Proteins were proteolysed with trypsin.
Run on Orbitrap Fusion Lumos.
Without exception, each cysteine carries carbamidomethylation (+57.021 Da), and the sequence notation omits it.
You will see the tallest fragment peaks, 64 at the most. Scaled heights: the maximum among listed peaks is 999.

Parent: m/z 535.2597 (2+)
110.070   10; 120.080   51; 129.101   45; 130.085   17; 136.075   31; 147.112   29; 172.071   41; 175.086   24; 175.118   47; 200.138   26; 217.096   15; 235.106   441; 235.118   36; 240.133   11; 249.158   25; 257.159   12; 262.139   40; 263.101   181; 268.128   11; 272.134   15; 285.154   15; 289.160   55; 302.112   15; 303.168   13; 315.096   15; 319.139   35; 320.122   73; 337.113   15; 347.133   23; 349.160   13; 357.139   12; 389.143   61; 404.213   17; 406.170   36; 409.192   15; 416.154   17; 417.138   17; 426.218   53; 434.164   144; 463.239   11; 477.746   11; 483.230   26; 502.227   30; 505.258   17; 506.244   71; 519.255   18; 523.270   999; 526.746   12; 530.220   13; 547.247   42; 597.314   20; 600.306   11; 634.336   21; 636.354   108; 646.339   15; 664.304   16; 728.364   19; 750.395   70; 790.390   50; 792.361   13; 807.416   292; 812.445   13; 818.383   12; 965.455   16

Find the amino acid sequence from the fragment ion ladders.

Precursor: m/z 535.2597; charge: 2+; neutral mass: 1068.505 Da.

The y series is read from the C-terminus and starts from water plus a proton (19.018):
y1 175.118: +156.100 = R
y2 289.160: +114.042 = N
y3 426.218: +137.058 = H
y4 523.270: +97.052 = P
y5 636.354: +113.084 = L/I
y6 750.395: +114.041 = N
y7 807.416: +57.021 = G
MH+ minus the last y ion: 262.10 = a gap that may be D + F, or M + M (this step gives no order)

With a proton (1.007) as the starting point, the b ladder from the N-terminus reads:
b2 263.101: +262.094 = a gap that may be D + F, or M + M (this step gives no order)
b3 320.122: +57.021 = G
b4 434.164: +114.042 = N
b5 547.247: +113.083 = L/I

These singly charged ions give only part of the sequence: [262.094]GNLPHNR. Read L as L or I.

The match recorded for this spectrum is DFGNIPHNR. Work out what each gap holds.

DF accounts for the 262.094 gap (calc. 262.095).
Its calculated mass is 1068.510 Da, and the precursor gives 1068.505.

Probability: 99%
Fragment assignments: 523.270 (y4), 235.106 (a2), 807.416 (y7), 263.101 (b2), 434.164 (b4), 636.354 (y5), 320.122 (b3), 506.244 (y4-NH3), 750.395 (y6), 289.160 (y2), 426.218 (y3), 120.080 (immonium F), 790.390 (y7-NH3), 175.118 (y1), 547.247 (b5), 172.071 (internal-GN), 262.139 (y4++), 235.118 (internal-PH), 406.170 (a4), 319.139 (internal-FGN), 519.255 (a5), 416.154 (b4-H2O), 404.213 (y7++), 417.138 (b4-NH3), 505.258 (y4-H2O), 409.192 (y3-NH3), 272.134 (y2-NH3), 302.112 (b3-H2O), 285.154 (internal-GNI), 530.220 (b5-NH3), 349.160 (internal-PHN), 526.746 (p-NH3++), 477.746 (y8++), 110.070 (immonium H)